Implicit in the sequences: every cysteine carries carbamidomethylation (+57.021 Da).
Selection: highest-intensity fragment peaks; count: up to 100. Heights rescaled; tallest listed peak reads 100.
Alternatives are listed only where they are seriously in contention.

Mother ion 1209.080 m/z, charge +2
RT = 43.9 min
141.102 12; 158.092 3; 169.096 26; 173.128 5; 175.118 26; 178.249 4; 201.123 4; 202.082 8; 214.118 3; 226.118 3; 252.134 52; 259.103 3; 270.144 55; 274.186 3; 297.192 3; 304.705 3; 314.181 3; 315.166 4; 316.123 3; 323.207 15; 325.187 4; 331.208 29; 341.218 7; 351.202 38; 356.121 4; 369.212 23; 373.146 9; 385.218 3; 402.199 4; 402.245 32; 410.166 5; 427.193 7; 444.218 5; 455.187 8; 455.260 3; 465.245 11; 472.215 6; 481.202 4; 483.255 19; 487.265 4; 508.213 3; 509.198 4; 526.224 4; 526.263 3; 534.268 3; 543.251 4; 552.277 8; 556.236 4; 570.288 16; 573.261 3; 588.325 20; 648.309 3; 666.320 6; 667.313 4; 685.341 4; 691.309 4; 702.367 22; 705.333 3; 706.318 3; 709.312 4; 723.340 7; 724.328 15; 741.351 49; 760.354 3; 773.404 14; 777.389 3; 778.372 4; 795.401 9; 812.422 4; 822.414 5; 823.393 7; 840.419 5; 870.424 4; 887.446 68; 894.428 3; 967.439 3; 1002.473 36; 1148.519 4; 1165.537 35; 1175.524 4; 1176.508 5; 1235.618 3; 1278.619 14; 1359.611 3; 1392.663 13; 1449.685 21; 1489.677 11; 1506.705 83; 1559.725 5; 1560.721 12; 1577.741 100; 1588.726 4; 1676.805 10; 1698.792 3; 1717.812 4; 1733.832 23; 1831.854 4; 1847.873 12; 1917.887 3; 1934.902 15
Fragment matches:
175.118  y1 +R
274.186  y2 +V
331.208  y3 +G
402.245  y4 +A
588.325  y5 +W
702.367  y6 +N
773.404  y7 +A
887.446  y8 +N
1002.473  y9 +D
1165.537  y10 +Y
1278.619  y11 +L
1392.663  y12 +N
1449.685  y13 +G
1506.705  y14 +G
1577.741  y15 +A
1676.805  y16 +V
1733.832  y17 +G
1847.873  y18 +N
1934.902  y19 +S
169.096  b2 +[+26.0157]-AA
270.144  b3 +T
369.212  b4 +V
483.255  b5 +N
570.288  b6 +S
741.351  b8 +NG
840.419  b9 +V
158.092  y1-NH3
314.181  y3-NH3
385.218  y4-NH3
685.341  y6-NH3
870.424  y8-NH3
1148.519  y10-NH3
1489.677  y14-NH3
1559.725  y15-H2O
1560.721  y15-NH3
1917.887  y19-NH3
252.134  b3-H2O
351.202  b4-H2O
465.245  b5-H2O
552.277  b6-H2O
666.320  b7-H2O
723.340  b8-H2O
724.328  b8-NH3
822.414  b9-H2O
823.393  b9-NH3
894.428  b10-NH3
141.102  a2
341.218  a4
455.260  a5
812.422  a9
173.128  TV-CO internal
201.123  TV internal
202.082  NS internal
214.118  VN internal
259.103  SNG internal
315.166  TVN internal
316.123  NSN internal
373.146  NSNG internal
402.199  TVNS internal
Putative peptide: [+26.0157]-AATVNSNGVAGGNLYDNANWAGVR (moderate, 80%)
Measured neutral mass: 2416.145 Da

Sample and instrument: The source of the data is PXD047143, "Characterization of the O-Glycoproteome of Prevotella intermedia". The sample comes from Prevotella intermedia ATCC 25611 = DSM 20706. Recorded for this sample: strain: ATCC 25611. Enzyme used for proteolysis: trypsin. Instrument of acquisition: Orbitrap Fusion Lumos.